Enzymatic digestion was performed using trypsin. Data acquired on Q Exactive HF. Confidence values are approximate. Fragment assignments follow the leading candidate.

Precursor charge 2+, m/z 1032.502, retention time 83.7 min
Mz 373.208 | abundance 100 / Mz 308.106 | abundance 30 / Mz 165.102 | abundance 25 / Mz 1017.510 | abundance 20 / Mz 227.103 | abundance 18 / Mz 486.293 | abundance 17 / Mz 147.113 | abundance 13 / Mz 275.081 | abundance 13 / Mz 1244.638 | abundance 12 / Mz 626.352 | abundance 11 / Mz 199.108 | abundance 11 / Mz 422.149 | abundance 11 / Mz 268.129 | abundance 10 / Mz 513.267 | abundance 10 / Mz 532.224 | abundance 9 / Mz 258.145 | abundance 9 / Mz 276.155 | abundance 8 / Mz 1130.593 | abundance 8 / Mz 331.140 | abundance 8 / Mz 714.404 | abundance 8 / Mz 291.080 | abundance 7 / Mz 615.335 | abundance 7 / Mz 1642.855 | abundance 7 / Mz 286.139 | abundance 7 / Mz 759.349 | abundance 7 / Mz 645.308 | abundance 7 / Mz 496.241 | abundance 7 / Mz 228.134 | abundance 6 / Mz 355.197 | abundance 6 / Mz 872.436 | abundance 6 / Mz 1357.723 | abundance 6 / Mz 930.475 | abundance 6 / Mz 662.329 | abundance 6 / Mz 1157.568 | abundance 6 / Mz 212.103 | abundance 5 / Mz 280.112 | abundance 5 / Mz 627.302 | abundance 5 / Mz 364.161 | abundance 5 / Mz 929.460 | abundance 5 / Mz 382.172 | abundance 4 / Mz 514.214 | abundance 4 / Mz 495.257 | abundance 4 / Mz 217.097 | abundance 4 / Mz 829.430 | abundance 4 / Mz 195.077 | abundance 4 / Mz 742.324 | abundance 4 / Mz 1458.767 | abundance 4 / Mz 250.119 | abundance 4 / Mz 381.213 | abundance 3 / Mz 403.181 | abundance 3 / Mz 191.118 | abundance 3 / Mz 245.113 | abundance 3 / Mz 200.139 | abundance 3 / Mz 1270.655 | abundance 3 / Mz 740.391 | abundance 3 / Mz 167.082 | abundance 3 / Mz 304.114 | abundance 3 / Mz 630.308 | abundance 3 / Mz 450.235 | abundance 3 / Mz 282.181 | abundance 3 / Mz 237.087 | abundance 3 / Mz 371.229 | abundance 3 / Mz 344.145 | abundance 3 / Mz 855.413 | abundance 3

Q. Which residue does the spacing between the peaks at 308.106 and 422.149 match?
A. The difference is 114.043, which corresponds to asparagine (N), residue mass 114.043.

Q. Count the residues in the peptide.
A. 18 residues.

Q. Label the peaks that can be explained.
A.
147.113	y1
199.108	internal-PE-CO
200.139	internal-LN-CO
212.103	internal-NP
227.103	internal-PE
228.134	internal-LN
258.145	y2-H2O
268.129	internal-PST-H2O
275.081	internal-C[Carbamidomethyl]N
276.155	y2
280.112	a2
286.139	internal-PST
304.114	internal-STD
308.106	b2
344.145	internal-DVE
355.197	y3-H2O
373.208	y3
403.181	internal-STDV
422.149	b3
486.293	y4
513.267	internal-PSTLN
615.335	y5
626.352	internal-PSTLNI
714.404	y6
829.430	y7
930.475	y8
1017.510	y9
1130.593	y10
1244.638	y11
1357.723	y12
1458.767	y13
1642.855	y15

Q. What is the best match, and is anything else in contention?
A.
1. FC[Carbamidomethyl]NPSTLNISTDVEIPEK [0.99]

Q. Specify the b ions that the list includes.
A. b2 and b3.

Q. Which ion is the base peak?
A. m/z 373.208 is due to y3, that is, the last 3 residues (PEK), charge 1+.

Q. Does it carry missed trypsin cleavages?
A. No.

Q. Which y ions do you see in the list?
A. y1, y2, y3, y4, y5, y6, y7, y8, y9, y10, y11, y12, y13 and y15.